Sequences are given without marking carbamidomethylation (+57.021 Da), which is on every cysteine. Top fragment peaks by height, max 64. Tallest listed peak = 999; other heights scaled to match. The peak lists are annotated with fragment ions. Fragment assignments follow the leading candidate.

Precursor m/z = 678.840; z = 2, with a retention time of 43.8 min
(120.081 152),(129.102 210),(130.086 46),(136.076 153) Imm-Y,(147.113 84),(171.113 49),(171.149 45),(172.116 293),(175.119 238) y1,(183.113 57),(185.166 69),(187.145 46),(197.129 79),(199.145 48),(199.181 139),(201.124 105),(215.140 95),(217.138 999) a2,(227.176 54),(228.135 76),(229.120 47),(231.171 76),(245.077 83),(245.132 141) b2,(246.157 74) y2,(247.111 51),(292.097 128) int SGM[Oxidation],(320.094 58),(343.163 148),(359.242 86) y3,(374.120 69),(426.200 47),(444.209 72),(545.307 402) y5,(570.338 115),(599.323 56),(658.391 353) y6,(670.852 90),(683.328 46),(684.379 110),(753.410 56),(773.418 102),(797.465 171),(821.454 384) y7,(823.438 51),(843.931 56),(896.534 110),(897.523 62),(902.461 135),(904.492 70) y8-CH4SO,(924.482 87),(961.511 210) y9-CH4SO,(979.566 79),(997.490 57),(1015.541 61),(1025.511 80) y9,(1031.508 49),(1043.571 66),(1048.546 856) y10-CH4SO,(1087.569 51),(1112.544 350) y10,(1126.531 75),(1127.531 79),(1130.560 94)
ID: MISGM[Oxidation]YLGELAR
Confidence: 99%
Close rivals: none close
Modifications: oxidation on M5
Chemical formula: C58H97N15O18S2
Monoisotopic mass: 1355.6577 Da
Matched intensity: 52%
Order not fixed by the main ion series: M1-I2, G4-M5, G8-E9

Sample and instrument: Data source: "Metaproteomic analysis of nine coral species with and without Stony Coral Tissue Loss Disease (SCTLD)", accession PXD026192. Sample conditions: organism: Pseudodiploria clivosa; material: coral nubbin (tissue with skeleton). Proteins were proteolysed with trypsin. Mass spectrometer used: Orbitrap Fusion Lumos.